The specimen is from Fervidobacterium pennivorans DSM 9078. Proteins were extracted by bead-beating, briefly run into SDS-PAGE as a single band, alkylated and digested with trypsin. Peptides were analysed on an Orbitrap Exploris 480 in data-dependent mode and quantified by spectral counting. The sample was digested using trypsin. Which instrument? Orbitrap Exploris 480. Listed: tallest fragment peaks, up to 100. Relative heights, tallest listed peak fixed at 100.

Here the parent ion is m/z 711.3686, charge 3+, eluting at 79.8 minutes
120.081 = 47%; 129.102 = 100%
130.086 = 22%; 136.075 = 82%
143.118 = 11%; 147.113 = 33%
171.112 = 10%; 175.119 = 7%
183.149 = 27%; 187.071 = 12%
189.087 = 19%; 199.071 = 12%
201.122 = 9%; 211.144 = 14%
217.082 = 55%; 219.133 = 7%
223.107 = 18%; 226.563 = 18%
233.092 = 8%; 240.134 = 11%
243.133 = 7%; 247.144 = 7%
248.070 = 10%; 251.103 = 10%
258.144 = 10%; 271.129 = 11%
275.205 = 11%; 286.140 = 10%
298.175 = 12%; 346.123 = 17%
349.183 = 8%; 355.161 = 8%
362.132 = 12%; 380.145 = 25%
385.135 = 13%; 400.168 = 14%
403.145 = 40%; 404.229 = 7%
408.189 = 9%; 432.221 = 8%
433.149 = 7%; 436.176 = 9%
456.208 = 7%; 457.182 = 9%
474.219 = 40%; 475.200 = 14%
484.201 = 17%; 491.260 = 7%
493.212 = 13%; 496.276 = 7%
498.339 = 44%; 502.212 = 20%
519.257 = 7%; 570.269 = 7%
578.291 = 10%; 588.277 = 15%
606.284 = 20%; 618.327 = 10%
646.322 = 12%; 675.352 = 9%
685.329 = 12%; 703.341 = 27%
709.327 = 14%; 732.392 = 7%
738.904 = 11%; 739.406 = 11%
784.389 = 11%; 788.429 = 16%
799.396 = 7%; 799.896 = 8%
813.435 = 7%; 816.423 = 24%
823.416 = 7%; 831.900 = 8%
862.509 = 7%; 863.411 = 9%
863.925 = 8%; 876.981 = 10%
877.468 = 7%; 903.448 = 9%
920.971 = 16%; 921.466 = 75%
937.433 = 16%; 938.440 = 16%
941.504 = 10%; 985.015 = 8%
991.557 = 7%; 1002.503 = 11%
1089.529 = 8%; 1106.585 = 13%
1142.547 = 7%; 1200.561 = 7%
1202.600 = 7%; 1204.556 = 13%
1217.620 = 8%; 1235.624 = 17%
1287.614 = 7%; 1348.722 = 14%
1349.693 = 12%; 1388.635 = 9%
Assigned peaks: imm(F) at 120.081, y1-18 at 129.102, y1-17 at 130.086, imm(Y) at 136.075, y1 at 147.113, int(YSE-18) at 362.132, int(YSE) at 380.145, y8^2+ at 496.276, y10^2+ at 618.327, b6 at 784.389, y7 at 862.509, b14^2+ at 863.411, y14^2+ at 877.468, y15^2+ at 920.971, y8 at 991.557, y16^2+ at 1002.503, y9 at 1106.585, y10-18 at 1217.620, y10 at 1235.624, y11 at 1348.722
Assignment: KYSEYLLEDEAIRDFIK
Reliability: 98%
Modified residues: none
Theoretical neutral mass: 2131.0837 Da
Precursor error: +0.1 ppm
Explained intensity: 29%
Backbone bonds with an ion: 10 of 16
Protein: Small ribosomal subunit protein uS3 (rpsC, H9UD91)
Location: 27-43
Organism: Fervidobacterium pennivorans